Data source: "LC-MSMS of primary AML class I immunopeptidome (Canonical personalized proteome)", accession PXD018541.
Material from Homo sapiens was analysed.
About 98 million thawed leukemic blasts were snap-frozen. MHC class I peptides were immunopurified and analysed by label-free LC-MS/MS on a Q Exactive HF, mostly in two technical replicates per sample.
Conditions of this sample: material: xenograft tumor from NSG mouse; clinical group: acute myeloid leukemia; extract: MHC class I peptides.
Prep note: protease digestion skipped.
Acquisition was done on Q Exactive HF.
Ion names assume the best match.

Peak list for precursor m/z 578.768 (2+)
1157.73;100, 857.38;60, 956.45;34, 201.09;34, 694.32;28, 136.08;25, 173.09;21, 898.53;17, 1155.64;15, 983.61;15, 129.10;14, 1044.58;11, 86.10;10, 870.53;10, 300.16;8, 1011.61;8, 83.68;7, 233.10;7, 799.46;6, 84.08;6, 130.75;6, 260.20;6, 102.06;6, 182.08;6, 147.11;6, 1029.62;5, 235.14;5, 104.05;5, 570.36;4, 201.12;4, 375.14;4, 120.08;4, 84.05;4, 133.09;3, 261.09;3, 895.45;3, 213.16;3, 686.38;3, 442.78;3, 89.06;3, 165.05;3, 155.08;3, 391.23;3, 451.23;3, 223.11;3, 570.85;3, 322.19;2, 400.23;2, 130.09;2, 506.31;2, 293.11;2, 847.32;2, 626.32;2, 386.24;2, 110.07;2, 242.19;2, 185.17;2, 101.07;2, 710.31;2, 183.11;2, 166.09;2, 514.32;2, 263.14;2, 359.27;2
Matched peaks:
84.05	imm. E-H2O
101.07	imm. Q
102.06	imm. E
120.08	imm. F
136.08	imm. Y
166.09	y1
173.09	a2
201.09	b2
300.16	b3
322.19	y2
451.23	y3
694.32	y5
857.38	y6
956.45	y7
Sequence: AEVYDQERF
Confidence in the match: 99%
Mods: none; Chemical formula: C51H73N13O18; Theoretical neutral mass: 1155.5197 Da; Explained intensity: 40%; Backbone bonds with an ion: 6 of 8; Precursor neutral mass: 1155.521 Da; Order taken from the database: A1-E2, D5-Q6
Further peaks fit a co-eluting peptide: TRWNKIVLK, 2+, precursor 579.36. Ions: y1 147.11, y2 260.20, y3 359.27, b5 686.38, b6 799.46, b7 898.53, b8 1011.61